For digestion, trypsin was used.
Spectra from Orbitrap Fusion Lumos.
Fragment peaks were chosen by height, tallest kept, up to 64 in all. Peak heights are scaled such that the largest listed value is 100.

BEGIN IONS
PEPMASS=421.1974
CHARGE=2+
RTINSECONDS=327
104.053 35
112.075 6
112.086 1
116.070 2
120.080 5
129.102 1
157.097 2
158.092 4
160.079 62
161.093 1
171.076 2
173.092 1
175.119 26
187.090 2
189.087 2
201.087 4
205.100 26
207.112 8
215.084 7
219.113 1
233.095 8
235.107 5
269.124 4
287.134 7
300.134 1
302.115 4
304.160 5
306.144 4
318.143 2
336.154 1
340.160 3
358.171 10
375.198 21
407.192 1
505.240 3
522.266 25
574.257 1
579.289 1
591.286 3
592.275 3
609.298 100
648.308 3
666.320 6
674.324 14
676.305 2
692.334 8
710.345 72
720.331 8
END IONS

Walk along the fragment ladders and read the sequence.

The precursor m/z of 421.1974 at charge 2+ translates to a neutral mass of 840.380 Da.

y-ion series, C-terminus onward, starting at 19.018 (water plus a proton):
y1 175.119: +156.101 = R
y2 304.160: +129.041 = E
y3 375.198: +71.038 = A
y4 522.266: +147.068 = F
y5 609.298: +87.032 = S
y6 710.345: +101.047 = T
Step from the final y ion to the whole peptide (MH+): 131.04 = M

The peptide assignment is MTSFAER, for which the calculated mass is 840.380 Da.

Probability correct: 99%
Peaks accounted for:
104.05	imm(M)
112.09	imm(R-NH3)
120.08	imm(F)
158.09	y1-NH3
161.09	internal TS-CO
171.08	internal TS-H2O
173.09	internal AE-CO
175.12	y1
189.09	internal TS
201.09	internal AE
205.10	a2
207.11	internal SF-CO
215.08	b2-H2O
219.11	internal FA
233.10	b2
235.11	internal SF
287.13	y2-NH3
302.12	b3-H2O
304.16	y2
306.14	internal SFA
318.14	internal TSF-H2O
336.15	internal TSF
358.17	y3-NH3
375.20	y3
407.19	internal TSFA
505.24	y4-NH3
522.27	y4
591.29	y5-H2O
592.28	y5-NH3
609.30	y5
692.33	y6-H2O
710.35	y6